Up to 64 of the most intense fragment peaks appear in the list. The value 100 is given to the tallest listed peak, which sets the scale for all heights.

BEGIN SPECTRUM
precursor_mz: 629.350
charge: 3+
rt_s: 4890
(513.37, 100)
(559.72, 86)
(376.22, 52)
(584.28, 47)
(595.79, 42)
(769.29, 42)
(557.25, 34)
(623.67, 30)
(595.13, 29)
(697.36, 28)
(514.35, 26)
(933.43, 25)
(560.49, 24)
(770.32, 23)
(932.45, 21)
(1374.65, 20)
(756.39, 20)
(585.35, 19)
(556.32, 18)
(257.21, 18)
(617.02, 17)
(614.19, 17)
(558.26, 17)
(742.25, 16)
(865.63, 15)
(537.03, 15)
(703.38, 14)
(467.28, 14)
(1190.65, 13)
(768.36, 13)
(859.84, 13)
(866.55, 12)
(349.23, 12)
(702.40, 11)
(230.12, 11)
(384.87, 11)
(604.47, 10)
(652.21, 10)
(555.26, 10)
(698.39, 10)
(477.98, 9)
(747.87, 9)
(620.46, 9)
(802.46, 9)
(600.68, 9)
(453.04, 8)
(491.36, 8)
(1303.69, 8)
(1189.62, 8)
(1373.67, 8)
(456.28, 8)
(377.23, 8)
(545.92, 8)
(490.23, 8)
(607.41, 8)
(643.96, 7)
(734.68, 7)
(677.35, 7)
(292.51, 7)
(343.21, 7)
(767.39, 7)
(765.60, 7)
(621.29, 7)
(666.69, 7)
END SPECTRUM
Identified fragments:
y1+	376.22
y2+	513.37
y2++	257.21
y3+	584.28
y3++	292.51
y4+	697.36
y4++	349.23
y5+	768.36
y6++	477.98
y8++	617.02
y11+++	491.36
b5+	557.25
b7+	769.29
b8+	932.45
b10+	1189.62
b10++	595.79
b11++	652.21
b12+	1373.67
b9++ or y7++	559.72
parent-H2O+++	623.67
y1+ M+1	377.23
y2+ M+1	514.35
y3+ M+1	585.35
y4+ M+1	698.39
b7+ M+1	770.32
Peptide call: [+229.1629]-AGGAAPDYWALAHK[+229.1629] (very strong)
PTMs: a TMT 6/10/11-plex tag on the N-terminus and a TMT 6/10/11-plex tag on K14 | Elemental formula: C82[13C]8H134N20[15N]2O22 | Monoisotopic mass: 1885.0252 Da | Intensity explained: 59% | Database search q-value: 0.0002 | Protein: IQ motif and SEC7 domain-containing protein 1 (IQSEC1, Q6DN90) | Residues: 336-349 | Observed mass: 1885.028 Da

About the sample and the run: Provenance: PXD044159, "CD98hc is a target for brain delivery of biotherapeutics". The sample analysed here came from Homo sapiens. The enzyme used for digestion was trypsin. Which instrument and fragmentation? Orbitrap Fusion and CID. Fragment m/z values are accurate only to about 0.5.